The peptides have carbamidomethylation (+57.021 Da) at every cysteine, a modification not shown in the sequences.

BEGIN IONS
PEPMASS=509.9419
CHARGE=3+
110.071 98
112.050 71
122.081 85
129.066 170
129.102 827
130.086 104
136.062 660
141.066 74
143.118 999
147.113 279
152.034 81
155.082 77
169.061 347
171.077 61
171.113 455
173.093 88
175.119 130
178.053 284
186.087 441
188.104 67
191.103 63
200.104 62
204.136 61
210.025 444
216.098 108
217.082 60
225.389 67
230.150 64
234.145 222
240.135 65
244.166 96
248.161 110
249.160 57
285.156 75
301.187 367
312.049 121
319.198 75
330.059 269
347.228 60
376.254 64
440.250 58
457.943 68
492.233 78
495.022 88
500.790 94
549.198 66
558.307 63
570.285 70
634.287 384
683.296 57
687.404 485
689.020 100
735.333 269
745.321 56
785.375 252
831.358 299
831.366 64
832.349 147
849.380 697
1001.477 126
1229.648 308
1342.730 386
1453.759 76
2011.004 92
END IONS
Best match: GQLNDGQKPVDKTK
Confidence in the match: 99%
PTMs: none | Molecular formula: C64H110N20O23 | Theoretical neutral mass: 1526.8053 Da | Precursor mass error: -0.9 ppm | Share of listed intensity explained: 30% | Bonds covered: 8 of 13 | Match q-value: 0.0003 | Protein: Protein EMP47 (EMP47, P43555) | Taxon: Saccharomyces cerevisiae | Observed mass: 1526.804 Da | Order taken from the database: G1-Q2, G6-K8, P9-D11
Assignments: y(1) = 147.113; y(2) = 248.161; y(3) = 376.254; y(6) = 687.404; y(9)++ = 500.790; y(10)++ = 558.307; y(11) = 1229.648; y(12) = 1342.730; b(2) = 186.087; y(1)-H2O = 129.102; y(1)-NH3 = 130.086; y(2)-H2O = 230.150; y(13)-NH3 = 1453.759; b(2)-NH3 = 169.061; int KPVD = 440.250

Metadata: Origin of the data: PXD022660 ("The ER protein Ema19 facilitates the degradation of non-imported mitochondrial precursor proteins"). Species in the dataset: Chlamydomonas reinhardtii and Saccharomyces cerevisiae. Enzymatic digestion was performed using trypsin. Which instrument? Q Exactive HF. Processing: isotope clusters collapsed and converted to charge 1; other peaks left as measured.